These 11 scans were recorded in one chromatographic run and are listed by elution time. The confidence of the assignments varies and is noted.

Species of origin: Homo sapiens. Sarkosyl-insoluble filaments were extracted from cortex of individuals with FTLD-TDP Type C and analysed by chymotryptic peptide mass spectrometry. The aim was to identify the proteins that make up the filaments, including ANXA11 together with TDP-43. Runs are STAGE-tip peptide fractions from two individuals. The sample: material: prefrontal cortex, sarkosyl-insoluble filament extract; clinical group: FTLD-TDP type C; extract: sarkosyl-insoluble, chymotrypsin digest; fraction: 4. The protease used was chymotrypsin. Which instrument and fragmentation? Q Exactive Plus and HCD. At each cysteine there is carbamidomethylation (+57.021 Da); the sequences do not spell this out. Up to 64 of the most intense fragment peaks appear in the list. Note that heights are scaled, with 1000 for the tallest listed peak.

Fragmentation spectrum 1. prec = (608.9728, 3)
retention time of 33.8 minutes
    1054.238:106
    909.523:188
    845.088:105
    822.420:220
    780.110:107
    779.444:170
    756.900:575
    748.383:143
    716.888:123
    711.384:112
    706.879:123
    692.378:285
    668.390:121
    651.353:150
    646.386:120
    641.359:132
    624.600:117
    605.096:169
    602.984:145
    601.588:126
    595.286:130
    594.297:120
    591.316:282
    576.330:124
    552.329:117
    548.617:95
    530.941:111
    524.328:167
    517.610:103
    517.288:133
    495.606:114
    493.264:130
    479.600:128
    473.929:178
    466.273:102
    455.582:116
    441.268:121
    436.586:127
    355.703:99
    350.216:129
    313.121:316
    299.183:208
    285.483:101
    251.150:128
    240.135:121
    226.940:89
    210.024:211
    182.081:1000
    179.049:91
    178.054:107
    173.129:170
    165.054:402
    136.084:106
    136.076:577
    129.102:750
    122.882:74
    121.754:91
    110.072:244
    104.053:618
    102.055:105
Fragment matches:
m/z 102.055: immonium E
m/z 104.053: immonium M
m/z 136.076: immonium Y
m/z 182.081: y1+
m/z 299.183: b3+
m/z 313.121: y2+
m/z 524.328: b5+
m/z 576.330: b11++
m/z 692.378: b13++
m/z 748.383: b14-NH3++
m/z 756.900: b14++
m/z 822.420: b15++
m/z 909.523: b9+
Putative peptide: AARPKSQAVKNTMEMY 90%
Formula: C77H129N23O24S2
Theoretical neutral mass: 1823.9022 Da
Error: -3.1 ppm
Intensity explained: 39%
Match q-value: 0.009
Observed mass: 1823.897 Da

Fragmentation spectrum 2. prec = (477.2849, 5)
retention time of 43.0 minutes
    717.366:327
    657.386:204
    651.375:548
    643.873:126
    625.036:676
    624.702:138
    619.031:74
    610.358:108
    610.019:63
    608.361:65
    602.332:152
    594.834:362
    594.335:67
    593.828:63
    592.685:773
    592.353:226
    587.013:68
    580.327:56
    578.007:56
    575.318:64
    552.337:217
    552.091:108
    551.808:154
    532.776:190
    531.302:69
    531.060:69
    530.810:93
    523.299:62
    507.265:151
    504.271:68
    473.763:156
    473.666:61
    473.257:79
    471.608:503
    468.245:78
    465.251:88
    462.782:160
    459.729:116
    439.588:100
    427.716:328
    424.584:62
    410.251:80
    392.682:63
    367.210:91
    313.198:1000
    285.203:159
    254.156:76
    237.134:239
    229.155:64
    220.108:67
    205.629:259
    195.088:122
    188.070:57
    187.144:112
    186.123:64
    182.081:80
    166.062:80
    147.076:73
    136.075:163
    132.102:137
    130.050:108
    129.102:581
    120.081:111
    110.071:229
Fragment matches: nothing assigned
Putative peptide: none found
Observed mass: 2381.388 Da

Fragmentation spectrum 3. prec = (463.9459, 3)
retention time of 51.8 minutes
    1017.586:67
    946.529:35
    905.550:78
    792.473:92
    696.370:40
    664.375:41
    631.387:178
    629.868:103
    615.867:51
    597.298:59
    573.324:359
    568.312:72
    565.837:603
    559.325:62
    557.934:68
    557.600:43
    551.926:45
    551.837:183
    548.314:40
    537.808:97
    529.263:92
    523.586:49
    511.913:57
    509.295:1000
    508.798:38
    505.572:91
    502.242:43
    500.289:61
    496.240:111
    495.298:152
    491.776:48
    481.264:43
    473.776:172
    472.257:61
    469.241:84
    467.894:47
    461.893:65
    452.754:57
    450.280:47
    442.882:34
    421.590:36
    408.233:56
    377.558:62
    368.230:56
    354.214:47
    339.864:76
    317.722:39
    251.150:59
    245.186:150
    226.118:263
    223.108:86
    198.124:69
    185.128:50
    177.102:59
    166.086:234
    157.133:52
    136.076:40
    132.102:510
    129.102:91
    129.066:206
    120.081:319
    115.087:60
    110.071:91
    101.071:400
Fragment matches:
m/z 101.071: a2+
m/z 110.071: immonium H
m/z 129.066: b2+
m/z 132.102: y1+
m/z 198.124: a3+
m/z 226.118: b3+
m/z 245.186: y2+
m/z 354.214: int PQK
m/z 450.280: int KHLA
m/z 469.241: int PQKD
m/z 472.257: b9-H2O++
m/z 481.264: b9++
m/z 537.808: b10++
m/z 568.312: int PQKDV
m/z 573.324: b11++
m/z 597.298: b6+
m/z 629.868: b12++
m/z 631.387: y11++
m/z 696.370: b7+
Putative peptide: GAPQKDVKHLAIL 98%
Formula: C63H108N18O17
Theoretical neutral mass: 1388.8140 Da
Error: +1.4 ppm
Intensity explained: 37%
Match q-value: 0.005
Observed mass: 1388.816 Da

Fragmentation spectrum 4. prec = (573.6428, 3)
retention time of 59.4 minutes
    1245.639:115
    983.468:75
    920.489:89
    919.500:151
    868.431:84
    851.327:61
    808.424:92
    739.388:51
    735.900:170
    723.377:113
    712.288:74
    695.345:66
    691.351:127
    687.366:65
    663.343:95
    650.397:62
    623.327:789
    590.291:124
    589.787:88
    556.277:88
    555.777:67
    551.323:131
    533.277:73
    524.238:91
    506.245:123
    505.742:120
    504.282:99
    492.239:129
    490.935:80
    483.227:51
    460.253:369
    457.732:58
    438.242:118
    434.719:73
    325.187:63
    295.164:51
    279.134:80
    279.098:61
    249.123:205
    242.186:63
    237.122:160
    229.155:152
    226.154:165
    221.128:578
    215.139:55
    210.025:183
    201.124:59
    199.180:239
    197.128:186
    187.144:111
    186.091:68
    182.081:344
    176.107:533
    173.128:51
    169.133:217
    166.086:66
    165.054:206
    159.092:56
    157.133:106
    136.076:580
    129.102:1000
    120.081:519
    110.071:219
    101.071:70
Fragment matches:
m/z 101.071: immonium Q
m/z 120.081: immonium F
m/z 136.076: immonium Y
m/z 182.081: y1+
m/z 221.128: a2+
m/z 249.123: b2+
m/z 438.242: y4+
m/z 490.935: y14+++
m/z 551.323: y5+
m/z 623.327: y12++
m/z 650.397: y6+
m/z 663.343: int PKPPQD
m/z 687.366: y13++
m/z 735.900: y14++
m/z 1245.639: y12+
Putative peptide: FTPKPPQDSAVIKAGY 90%
Formula: C80H123N19O23
Theoretical neutral mass: 1717.9039 Da
Error: +1.5 ppm
Intensity explained: 37%
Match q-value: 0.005
Observed mass: 1717.907 Da

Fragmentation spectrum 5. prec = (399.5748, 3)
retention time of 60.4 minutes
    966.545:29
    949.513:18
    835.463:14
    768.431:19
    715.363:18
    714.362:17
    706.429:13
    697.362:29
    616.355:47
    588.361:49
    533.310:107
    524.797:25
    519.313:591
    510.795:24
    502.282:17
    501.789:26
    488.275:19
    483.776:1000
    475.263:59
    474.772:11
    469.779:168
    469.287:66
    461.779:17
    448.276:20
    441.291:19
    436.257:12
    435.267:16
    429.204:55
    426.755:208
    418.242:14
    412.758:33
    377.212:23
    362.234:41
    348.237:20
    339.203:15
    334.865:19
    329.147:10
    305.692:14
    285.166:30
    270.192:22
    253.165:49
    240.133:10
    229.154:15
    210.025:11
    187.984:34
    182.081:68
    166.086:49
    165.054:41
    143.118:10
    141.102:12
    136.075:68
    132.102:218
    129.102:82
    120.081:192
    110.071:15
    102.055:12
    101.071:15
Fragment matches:
m/z 102.055: immonium E
m/z 132.102: y1+
m/z 253.165: b2-NH3+
m/z 270.192: b2+
m/z 305.692: b5++
m/z 362.234: b6++
m/z 418.242: b7-NH3++
m/z 426.755: b7++
m/z 474.772: b8-H2O++
m/z 475.263: b8-NH3++
m/z 483.776: b8++
m/z 524.797: b9-NH3++
m/z 533.310: b9++
m/z 697.362: int PRSLEN
m/z 706.429: b6-NH3+
m/z 949.513: b8-NH3+
m/z 966.545: b8+
Putative peptide: IRPRSLENVL 98%
Formula: C52H93N17O15
Theoretical neutral mass: 1195.7037 Da
Error: -0.9 ppm
Intensity explained: 48%
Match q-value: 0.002
Observed mass: 1195.703 Da

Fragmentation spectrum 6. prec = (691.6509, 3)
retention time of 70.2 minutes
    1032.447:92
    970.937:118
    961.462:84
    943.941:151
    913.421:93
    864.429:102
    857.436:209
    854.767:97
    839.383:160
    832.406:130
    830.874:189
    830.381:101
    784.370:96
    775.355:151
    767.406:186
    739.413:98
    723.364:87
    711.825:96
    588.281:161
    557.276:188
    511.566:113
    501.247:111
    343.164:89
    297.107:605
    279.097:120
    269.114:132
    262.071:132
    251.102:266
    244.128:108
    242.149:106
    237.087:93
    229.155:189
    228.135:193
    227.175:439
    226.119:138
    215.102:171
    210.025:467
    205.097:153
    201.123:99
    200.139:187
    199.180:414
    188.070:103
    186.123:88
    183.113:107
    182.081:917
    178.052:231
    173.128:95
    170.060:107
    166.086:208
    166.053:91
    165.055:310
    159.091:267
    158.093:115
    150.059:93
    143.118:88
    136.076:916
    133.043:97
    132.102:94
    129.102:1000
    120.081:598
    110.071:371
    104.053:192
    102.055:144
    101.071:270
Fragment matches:
m/z 101.071: immonium Q
m/z 102.055: immonium E
m/z 104.053: immonium M
m/z 120.081: immonium F
m/z 136.076: immonium Y
m/z 159.091: immonium W
m/z 182.081: y1+
m/z 279.097: y2-H2O+
m/z 297.107: y2+
m/z 343.164: b6++
m/z 501.247: b4+
m/z 588.281: b5+
m/z 775.355: b13++
m/z 830.381: b14-H2O++
m/z 830.874: b14-NH3++
m/z 839.383: b14++
m/z 913.421: y7+
m/z 943.941: y16++
m/z 1032.447: b9+
Putative peptide: WGKESPDMTKNFQQVDY 99%
Formula: C92H133N23O30S
Theoretical neutral mass: 2071.9309 Da
Error: -0.0 ppm
Intensity explained: 40%
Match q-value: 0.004
Observed mass: 2071.931 Da

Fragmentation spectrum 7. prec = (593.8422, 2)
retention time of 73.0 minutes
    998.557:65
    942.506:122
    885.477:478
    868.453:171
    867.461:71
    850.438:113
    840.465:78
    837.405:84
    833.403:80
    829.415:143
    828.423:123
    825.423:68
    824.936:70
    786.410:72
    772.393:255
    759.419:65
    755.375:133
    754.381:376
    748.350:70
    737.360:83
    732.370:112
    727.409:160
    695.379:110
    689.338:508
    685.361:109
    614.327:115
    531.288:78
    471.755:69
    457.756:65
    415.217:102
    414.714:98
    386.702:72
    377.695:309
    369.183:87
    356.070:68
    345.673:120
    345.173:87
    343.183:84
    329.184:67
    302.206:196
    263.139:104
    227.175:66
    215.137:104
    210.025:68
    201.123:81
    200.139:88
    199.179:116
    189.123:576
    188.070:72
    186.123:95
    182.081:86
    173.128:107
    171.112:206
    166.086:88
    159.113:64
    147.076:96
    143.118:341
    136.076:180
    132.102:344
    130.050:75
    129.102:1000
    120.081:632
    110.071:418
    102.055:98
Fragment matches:
m/z 132.102: y1+
m/z 171.112: y2-H2O+
m/z 189.123: y2+
m/z 302.206: y3+
m/z 343.183: b7++
m/z 377.695: b8-H2O++
m/z 386.702: b8++
m/z 614.327: b6+
m/z 685.361: b7+
m/z 754.381: b8-H2O+
m/z 772.393: b8+
m/z 867.461: b9-H2O+
m/z 868.453: b9-NH3+
m/z 885.477: b9+
m/z 998.557: b10+
Putative peptide: SAKVNNASLIGL 98%
Formula: C51H91N15O17
Theoretical neutral mass: 1185.6717 Da
Error: -1.6 ppm
Intensity explained: 33%
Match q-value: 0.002
Observed mass: 1185.670 Da

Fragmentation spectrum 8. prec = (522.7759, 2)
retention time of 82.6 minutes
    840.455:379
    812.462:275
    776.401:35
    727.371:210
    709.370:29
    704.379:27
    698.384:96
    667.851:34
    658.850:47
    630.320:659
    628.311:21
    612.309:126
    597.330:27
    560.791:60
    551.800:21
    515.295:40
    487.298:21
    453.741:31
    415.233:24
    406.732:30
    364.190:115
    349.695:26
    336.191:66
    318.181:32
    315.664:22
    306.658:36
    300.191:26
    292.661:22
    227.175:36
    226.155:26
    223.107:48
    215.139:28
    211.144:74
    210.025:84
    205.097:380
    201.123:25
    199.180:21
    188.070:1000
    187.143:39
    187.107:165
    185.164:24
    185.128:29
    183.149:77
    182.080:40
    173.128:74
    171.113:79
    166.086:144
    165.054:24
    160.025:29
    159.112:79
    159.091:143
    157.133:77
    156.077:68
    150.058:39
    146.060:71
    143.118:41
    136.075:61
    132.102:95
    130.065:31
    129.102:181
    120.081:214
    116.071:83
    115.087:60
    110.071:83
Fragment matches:
m/z 159.091: immonium W
m/z 205.097: y1+
m/z 306.658: b6-H2O++
m/z 315.664: b6++
m/z 318.181: y2+
m/z 364.190: b7++
m/z 415.233: y3+
m/z 487.298: a5+
m/z 515.295: b5+
m/z 612.309: b6-H2O+
m/z 630.320: b6+
m/z 727.371: b7+
m/z 812.462: a8+
m/z 840.455: b8+
Putative peptide: GSRTLDPLW 85%; else something unlisted 15%
Formula: C47H73N13O14
Theoretical neutral mass: 1043.5400 Da
Error: -2.6 ppm
Intensity explained: 39%
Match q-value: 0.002
Observed mass: 1043.537 Da

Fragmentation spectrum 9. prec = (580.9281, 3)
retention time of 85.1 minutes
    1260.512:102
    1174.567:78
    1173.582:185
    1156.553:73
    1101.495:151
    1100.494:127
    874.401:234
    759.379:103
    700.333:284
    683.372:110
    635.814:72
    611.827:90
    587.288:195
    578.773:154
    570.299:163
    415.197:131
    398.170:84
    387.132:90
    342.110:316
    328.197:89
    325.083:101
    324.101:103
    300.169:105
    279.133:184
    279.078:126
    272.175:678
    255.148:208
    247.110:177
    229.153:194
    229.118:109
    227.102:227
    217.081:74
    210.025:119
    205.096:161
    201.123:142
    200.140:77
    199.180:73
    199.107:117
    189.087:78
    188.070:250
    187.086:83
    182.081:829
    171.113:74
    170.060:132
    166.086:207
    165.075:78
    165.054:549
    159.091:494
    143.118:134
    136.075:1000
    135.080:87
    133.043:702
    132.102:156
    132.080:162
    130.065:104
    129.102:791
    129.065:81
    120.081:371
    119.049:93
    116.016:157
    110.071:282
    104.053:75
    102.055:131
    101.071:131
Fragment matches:
m/z 102.055: immonium E
m/z 104.053: immonium M
m/z 133.043: immonium C(cam)
m/z 136.075: immonium Y
m/z 159.091: immonium W
m/z 182.081: y1+
m/z 272.175: a2+
m/z 300.169: b2+
m/z 324.101: y2-H2O+
m/z 342.110: y2+
m/z 387.132: int PEC
m/z 415.197: b3+
m/z 578.773: b9-NH3++
m/z 587.288: b9++
m/z 635.814: b10++
m/z 700.333: b11++
m/z 1156.553: b9-NH3+
m/z 1173.582: b9+
Putative peptide: WIDIKRMDDPECY 98%
Formula: C76H113N19O24S2
Theoretical neutral mass: 1739.7647 Da
Error: -1.3 ppm
Intensity explained: 43%
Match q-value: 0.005
Observed mass: 1739.762 Da

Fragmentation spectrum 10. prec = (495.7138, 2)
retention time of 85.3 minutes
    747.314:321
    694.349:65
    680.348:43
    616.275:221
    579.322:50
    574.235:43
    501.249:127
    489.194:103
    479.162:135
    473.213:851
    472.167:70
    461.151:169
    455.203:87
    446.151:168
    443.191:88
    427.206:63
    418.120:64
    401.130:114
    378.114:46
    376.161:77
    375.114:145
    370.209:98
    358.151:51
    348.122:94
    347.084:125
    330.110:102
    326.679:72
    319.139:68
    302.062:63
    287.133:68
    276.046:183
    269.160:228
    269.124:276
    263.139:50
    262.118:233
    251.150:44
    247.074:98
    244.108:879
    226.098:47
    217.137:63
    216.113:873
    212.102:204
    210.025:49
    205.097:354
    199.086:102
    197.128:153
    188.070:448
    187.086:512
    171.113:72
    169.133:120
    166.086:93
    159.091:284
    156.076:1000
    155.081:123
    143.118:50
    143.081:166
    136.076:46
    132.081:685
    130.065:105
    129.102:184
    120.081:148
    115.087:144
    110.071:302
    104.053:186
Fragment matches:
m/z 159.091: immonium W
m/z 187.086: y1-H2O+
m/z 205.097: y1+
m/z 216.113: a2+
m/z 226.098: b2-H2O+
m/z 244.108: b2+
m/z 262.118: y2+
m/z 319.139: y3+
m/z 358.151: y4-H2O+
m/z 376.161: y4+
m/z 747.314: y8+
Putative peptide: GWGWAGGGGW 95%
Formula: C48H55N13O11
Theoretical neutral mass: 989.4144 Da
Error: -1.4 ppm
Intensity explained: 30%
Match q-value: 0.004
Observed mass: 989.413 Da

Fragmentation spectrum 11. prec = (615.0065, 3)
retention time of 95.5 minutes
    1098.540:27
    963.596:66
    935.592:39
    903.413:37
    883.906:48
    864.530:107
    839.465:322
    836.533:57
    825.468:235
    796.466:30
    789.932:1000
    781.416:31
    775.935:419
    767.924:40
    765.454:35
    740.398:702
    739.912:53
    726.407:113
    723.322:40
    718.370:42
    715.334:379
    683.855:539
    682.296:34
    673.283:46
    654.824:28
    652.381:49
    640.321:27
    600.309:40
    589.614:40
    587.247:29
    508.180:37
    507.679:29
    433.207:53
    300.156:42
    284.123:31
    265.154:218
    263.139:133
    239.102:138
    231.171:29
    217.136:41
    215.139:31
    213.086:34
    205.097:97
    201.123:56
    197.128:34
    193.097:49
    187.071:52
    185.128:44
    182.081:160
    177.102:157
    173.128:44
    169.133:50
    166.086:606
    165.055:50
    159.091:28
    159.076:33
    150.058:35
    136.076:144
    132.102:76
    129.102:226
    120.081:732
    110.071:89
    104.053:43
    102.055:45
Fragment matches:
m/z 102.055: immonium E
m/z 120.081: immonium F
m/z 159.076: int GE-CO
m/z 166.086: y1+
m/z 187.071: int GE
m/z 213.086: int DP
m/z 265.154: y2+
m/z 300.156: int GEI
m/z 600.309: b5+
m/z 652.381: int PIRVGE
m/z 683.855: b12++
m/z 715.334: b6+
m/z 740.398: b13++
m/z 781.416: b14-NH3++
m/z 789.932: b14++
m/z 839.465: b15++
Putative peptide: TNRVEDPIRVGEIVVF 90%
Formula: C82H135N23O25
Theoretical neutral mass: 1841.9999 Da
Error: -1.2 ppm
Intensity explained: 58%
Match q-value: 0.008
Observed mass: 1841.998 Da